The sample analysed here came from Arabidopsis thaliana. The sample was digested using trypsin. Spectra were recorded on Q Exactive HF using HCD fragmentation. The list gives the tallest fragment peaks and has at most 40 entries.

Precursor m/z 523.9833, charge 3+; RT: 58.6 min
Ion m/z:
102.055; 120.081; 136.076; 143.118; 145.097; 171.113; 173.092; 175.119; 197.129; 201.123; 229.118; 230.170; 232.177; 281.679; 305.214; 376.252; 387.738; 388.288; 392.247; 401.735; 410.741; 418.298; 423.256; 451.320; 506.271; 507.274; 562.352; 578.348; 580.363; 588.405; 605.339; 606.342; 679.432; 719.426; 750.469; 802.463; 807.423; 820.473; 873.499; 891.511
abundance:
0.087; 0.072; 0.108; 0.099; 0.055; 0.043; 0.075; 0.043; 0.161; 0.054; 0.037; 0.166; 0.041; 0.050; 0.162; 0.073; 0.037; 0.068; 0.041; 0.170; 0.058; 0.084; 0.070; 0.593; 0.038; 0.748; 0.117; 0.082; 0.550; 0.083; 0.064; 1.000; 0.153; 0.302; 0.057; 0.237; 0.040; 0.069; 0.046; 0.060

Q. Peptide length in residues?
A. 9 residues in total.

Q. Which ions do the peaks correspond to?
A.
451.320 y_1 +K(tmtpro)
580.363 y_2 +E
679.432 y_3 +V
750.469 y_4 +A
392.247 b_1 +(tmtpro)-S
507.274 b_2 +D
606.342 b_3 +V
719.426 b_4 +L
820.473 b_5 +T
891.511 b_6 +A
562.352 y_2-H2O
281.679 y_2-H2O++
802.463 b_5-H2O
873.499 b_6-H2O
578.348 a_3
143.118 internal AV-CO
145.097 internal TA-CO
171.113 internal AV
173.092 internal TA
201.123 internal VE-CO
229.118 internal VE
102.055 imm E
305.214 whole tag

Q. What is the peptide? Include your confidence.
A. (tmtpro)-SDVLTAVEK(tmtpro)
Confidence in the match: near certain

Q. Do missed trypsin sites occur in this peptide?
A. Missed sites: 0.